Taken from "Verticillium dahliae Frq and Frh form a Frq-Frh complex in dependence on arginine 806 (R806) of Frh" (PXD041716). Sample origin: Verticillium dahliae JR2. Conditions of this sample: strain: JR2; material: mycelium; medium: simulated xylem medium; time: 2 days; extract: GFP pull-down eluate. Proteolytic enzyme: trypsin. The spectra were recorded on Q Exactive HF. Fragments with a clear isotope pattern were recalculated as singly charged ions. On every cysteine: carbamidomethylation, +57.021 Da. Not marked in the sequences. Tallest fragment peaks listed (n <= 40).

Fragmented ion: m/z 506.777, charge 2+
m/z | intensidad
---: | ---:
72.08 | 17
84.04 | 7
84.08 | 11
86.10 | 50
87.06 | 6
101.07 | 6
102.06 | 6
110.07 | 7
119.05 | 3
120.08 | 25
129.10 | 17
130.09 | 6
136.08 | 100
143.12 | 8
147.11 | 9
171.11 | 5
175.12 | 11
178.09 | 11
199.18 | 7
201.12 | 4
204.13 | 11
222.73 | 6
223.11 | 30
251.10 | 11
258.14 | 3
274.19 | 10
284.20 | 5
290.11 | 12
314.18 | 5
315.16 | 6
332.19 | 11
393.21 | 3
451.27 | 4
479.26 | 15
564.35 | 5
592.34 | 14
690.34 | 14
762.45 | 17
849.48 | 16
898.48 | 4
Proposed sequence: YSGLLFQGK
Assignment confidence: 0.99
Alternatives: none
Formula: C48H73N11O13
Backbone bonds with an ion: 7 of 8
Neutral mass: 1011.539 Da
Termini: one end was not made by the enzyme
Order not fixed by the main ion series: G3-L4
Explained peaks:
Imm-Q-NH3 84.04
Imm-K-NH3 84.08
Imm-L/I 86.10
Imm-Q 101.07
Imm-F 120.08
y1-H2O 129.10
y1-NH3 130.09
Imm-Y 136.08
internal GL-CO 143.12
y1 147.11
internal GL 171.11
y2 204.13
a2 223.11
b2 251.10
internal SGL 258.14
internal GLL 284.20
b3-H2O 290.11
y3-H2O 314.18
y3-NH3 315.16
y3 332.19
y4 479.26
y5 592.34
y7 762.45
y8 849.48